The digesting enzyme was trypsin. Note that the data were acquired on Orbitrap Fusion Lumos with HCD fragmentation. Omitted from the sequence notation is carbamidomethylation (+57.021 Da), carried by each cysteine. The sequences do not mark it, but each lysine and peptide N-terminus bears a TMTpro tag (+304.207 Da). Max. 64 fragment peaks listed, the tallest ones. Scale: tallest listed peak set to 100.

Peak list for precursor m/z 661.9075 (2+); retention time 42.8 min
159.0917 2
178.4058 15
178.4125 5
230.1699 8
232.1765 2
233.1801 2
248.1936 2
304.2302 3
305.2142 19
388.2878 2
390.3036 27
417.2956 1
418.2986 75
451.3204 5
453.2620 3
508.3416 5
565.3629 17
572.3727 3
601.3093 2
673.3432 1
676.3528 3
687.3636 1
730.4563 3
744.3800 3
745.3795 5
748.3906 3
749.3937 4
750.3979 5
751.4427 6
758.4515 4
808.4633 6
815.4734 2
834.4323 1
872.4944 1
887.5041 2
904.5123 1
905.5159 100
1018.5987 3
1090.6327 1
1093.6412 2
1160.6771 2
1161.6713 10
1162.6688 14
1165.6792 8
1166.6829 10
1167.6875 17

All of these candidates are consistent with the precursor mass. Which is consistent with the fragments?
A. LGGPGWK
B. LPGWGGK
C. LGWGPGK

The answer is B, LPGWGGK. Series b and y, matched ions: 5 for A, 12 for B and 7 for C.

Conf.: confident, 99%
Marked peaks: 159.0917 W immonium; 305.2142 cleaved tag; 390.3036 a1; 418.2986 b1; 451.3204 y1; 453.2620 y6 2+; 508.3416 y2; 565.3629 y3; 572.3727 b3; 730.4563 a4; 751.4427 y4; 758.4515 b4; 808.4633 y5; 815.4734 b5; 872.4944 b6; 905.5159 y6